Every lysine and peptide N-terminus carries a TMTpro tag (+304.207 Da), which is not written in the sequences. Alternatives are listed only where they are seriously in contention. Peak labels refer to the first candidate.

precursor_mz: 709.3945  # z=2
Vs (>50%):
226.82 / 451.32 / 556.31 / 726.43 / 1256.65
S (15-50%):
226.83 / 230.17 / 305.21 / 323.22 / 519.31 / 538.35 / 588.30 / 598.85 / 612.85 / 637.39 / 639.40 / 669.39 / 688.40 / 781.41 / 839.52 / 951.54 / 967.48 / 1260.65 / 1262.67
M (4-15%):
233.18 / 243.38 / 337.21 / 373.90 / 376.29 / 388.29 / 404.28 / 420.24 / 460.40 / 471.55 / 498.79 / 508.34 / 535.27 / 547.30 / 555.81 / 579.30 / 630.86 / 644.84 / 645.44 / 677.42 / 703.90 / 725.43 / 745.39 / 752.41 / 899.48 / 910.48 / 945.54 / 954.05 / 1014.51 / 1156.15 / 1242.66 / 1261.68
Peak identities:
451.32	y1+
305.21	cleaved tag
781.41	b4+
519.31	b2+
967.48	b6+
637.39	y3+
404.28	b1+
1014.51	y6+
376.29	a1+
752.41	y4+
899.48	y5+
Interpretation: VDFDADK - 0.98
Formula: C51[13C]14H102N10[15N]4O20 | Monoisotopic mass: 1416.7746 Da | Precursor mass error: -0.1 ppm | Intensity explained: 21% | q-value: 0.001 | Neutral mass: 1416.774 Da | Residues the ladder does not order: A5-D6

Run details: Enzyme: trypsin. The spectra were recorded on Orbitrap Fusion Lumos.